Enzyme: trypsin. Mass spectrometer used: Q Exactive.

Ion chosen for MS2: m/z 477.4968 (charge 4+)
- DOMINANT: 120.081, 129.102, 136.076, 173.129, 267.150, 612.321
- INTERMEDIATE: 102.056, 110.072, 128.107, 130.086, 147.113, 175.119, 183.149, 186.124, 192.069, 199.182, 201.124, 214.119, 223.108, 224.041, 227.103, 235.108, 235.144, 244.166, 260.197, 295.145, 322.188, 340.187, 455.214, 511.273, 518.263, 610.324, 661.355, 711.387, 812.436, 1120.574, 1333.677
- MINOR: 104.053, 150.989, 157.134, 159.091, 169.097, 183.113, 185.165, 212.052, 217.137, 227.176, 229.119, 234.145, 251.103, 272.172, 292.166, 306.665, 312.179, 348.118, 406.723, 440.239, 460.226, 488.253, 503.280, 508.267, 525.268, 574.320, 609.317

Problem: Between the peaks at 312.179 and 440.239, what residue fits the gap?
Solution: The gap comes to 128.060. The residue that fits is glutamine (Q), residue mass 128.059.

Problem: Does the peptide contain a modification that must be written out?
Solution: No, none.

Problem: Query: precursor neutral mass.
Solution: Take the m/z, subtract 1.00728, multiply what remains by 4, and you get 1905.958 Da.

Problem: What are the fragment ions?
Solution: 175.119 is y1+, 312.179 is y2+, 440.239 is y3+, 511.273 is y4+, 612.321 is y5+, 306.665 is y5++, 711.387 is y6+, 812.436 is y7+, 406.723 is y7++, 292.166 is b2+, 518.263 is b4+, 340.187 is internal PEI, 455.214 is internal PEID, 102.056 is immonium E, 110.072 is immonium H, 136.076 is immonium Y

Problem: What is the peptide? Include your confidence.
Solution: KYPEIDSYVTVTAQHR
Certainty: 99%
Other possibilities: none

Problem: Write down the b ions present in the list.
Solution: b2 and b4.